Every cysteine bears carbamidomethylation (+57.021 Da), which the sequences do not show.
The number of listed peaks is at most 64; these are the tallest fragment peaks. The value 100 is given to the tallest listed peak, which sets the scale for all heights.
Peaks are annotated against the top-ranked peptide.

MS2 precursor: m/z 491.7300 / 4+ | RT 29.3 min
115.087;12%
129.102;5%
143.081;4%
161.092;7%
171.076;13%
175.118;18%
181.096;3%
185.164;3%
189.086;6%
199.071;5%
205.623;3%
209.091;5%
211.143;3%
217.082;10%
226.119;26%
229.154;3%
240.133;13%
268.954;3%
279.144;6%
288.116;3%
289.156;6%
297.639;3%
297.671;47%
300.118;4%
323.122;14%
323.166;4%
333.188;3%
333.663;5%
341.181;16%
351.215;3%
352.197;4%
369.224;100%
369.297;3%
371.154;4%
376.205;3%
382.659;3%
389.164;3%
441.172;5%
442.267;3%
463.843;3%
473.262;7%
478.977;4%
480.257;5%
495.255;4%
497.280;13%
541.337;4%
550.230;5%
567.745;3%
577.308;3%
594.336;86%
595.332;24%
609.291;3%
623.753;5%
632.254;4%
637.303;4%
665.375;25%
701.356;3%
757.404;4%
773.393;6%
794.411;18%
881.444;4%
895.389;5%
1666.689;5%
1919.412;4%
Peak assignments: int(ST-CO) = 161.092 | int(ST-H2O) = 171.076 | y1 = 175.118 | int(ST) = 189.086 | int(SE-H2O) = 199.071 | int(SE) = 217.082 | int(PQ) = 226.119 | b2 = 240.133 | int(SEA) = 288.116 | y5-NH3++ = 289.156 | y5++ = 297.671 | y6++ = 333.188 | b7++ = 333.663 | b3 = 341.181 | y3-H2O = 351.215 | y3-NH3 = 352.197 | y3 = 369.224 | b8-NH3++ = 382.659 | int(TSEA) = 389.164 | int(PGNGD) = 441.172 | y4-NH3 = 480.257 | b5 = 495.255 | y4 = 497.280 | y5-NH3 = 577.308 | y5 = 594.336 | b6 = 609.291 | y6 = 665.375 | y7 = 794.411 | y8 = 881.444 | b10 = 895.389
Sequence: [Gln->pyro-Glu]-QKTPGNGDGGSTSEAPQPPR, 90%
Formula: C80H126N26O32; Precursor mass error: -6.2 ppm; Explained intensity: 73%; Bond coverage: 13 of 19; Source protein: Mortality factor 4-like protein 2 (MORF4L2, Q15014); Position in protein: 80-99; Organism: Homo sapiens; Observed mass: 1962.891 Da

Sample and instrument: Source species: Homo sapiens. Proteolysis: trypsin. Fragmentation used: HCD.